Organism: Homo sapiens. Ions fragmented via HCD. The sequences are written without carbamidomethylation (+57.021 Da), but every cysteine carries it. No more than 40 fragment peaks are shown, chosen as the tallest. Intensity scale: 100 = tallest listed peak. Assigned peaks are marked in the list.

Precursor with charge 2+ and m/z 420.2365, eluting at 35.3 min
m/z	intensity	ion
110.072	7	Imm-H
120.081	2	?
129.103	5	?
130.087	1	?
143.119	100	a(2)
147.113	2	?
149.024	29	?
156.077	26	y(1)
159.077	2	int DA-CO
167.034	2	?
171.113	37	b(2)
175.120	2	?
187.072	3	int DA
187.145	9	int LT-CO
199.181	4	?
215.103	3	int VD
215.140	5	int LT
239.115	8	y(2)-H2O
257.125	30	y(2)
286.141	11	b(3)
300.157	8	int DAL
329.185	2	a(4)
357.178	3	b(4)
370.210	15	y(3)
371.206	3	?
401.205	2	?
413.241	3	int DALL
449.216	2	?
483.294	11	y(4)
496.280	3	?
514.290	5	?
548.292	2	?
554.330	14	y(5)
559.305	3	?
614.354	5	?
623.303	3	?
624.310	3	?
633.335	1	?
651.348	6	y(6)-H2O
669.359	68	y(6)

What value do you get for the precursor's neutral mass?
Taking the proton mass 1.00728 off the m/z and then multiplying by 2 gives 838.458 Da.

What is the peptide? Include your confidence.
AVDALLTH (secure)

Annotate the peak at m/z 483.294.
The peak at m/z 483.294 belongs to y(4), i.e. the last 4 residues (LLTH), charge 1+.